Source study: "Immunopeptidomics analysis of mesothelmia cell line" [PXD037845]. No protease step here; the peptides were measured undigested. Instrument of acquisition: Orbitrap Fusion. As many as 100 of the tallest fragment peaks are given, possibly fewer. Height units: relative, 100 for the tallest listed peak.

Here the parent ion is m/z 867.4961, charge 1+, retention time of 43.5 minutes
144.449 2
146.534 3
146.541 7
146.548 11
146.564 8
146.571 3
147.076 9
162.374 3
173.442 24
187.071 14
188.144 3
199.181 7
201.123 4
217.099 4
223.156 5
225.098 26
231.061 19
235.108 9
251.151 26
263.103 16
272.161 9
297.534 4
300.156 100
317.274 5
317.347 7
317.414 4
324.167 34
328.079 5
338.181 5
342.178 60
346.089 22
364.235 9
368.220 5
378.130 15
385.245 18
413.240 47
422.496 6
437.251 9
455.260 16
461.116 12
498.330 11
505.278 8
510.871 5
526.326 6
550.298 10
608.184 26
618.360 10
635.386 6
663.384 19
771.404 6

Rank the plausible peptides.
GEIILHSV (very strong)

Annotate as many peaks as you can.
mz,ion
187.071,b2
272.161,a3
300.156,b3
324.167,y3-H2O
338.181,internal-LHS
342.178,y3
364.235,internal-ILH
385.245,a4
413.240,b4
437.251,y4-H2O
455.260,y4
498.330,a5
526.326,b5
635.386,a6
663.384,b6

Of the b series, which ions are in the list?
b2, b3, b4, b5 and b6.